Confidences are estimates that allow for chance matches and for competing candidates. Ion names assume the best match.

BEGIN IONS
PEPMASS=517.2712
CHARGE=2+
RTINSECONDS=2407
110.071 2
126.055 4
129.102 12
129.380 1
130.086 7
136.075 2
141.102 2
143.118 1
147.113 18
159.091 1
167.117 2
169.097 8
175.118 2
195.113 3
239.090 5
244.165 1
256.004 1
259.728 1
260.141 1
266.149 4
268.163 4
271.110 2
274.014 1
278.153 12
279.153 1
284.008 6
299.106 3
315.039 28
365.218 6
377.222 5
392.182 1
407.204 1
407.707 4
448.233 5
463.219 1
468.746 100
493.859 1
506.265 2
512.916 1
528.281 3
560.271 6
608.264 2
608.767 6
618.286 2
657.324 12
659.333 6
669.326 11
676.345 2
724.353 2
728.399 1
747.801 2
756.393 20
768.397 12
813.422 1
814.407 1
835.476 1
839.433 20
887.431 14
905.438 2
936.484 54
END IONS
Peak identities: 147.113 (y1+ +K), 278.153 (y2+ +M), 377.222 (y3+ +V), 506.265 (y4+ +E), 669.326 (y5+ +Y), 768.397 (y6+ +V), 839.433 (y7+ +A), 936.484 (y8+ +P), 468.746 (y8++), 195.113 (b2+ +PP), 266.149 (b3+ +A), 365.218 (b4+ +V), 528.281 (b5+ +Y), 657.324 (b6+ +E), 756.393 (b7+ +V), 887.431 (b8+ +M), 129.102 (y1-H2O+), 130.086 (y1-NH3+), 260.141 (y2-H2O+), 167.117 (a2+), 728.399 (a7+), 141.102 (internal-PA-CO), 169.097 (internal-PA), 268.163 (internal-PAV), 392.182 (internal-VYE), 463.219 (internal-AVYE), 560.271 (internal-PAVYE), 136.075 (Imm-Y)
Likeliest peptide: PPAVYEVMK 99%
Modified residues: none
Chemical formula: C48H76N10O13S
Share of listed intensity explained: 77%
Source protein: Tyrosine-protein kinase CSK (CSK, P41240)
Location: 412-420
Residues whose order the peaks leave open: none

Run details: The sample was prepared from Homo sapiens. Which fragmentation method? HCD.